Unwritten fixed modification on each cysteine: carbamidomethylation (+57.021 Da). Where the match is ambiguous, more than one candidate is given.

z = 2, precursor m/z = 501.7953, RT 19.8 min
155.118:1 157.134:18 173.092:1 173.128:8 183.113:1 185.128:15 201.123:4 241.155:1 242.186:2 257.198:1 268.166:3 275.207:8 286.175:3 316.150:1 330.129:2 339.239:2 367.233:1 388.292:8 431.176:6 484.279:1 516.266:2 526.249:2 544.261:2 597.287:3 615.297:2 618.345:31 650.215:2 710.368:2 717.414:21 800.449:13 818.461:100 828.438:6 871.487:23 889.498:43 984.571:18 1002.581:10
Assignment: LATVDDIKK
Assignment confidence: confident
Mods: none
Formula: C44H79N11O15
Cleavages seen: 6 of 8
Precursor neutral mass: 1001.576 Da
Order not shown by the fragments: none
Fragment ions: a2 (157.13), internal AT (173.09), internal TV-CO (173.13), internal TV-H2O (183.11), b2 (185.13), internal TV (201.12), internal IK (242.19), y2-H2O (257.20), b3-H2O (268.17), y2 (275.21), b3 (286.18), internal TVD (316.15), internal VDD (330.13), b4-H2O (367.23), y3 (388.29), internal TVDD (431.18), b6-H2O (597.29), b6 (615.30), y5 (618.35), b7-H2O (710.37), y6 (717.41), y7-H2O (800.45), y7 (818.46), y8-H2O (871.49), y8 (889.50), precursor (1002.58)

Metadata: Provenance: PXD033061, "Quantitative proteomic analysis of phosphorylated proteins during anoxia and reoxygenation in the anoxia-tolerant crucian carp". In terms of species, the sample is from Carassius carassius. The sample: material: brain; extract: phosphopeptides (TiO2 enrichment). Enzymatic digestion was performed using trypsin. MS used: Q Exactive.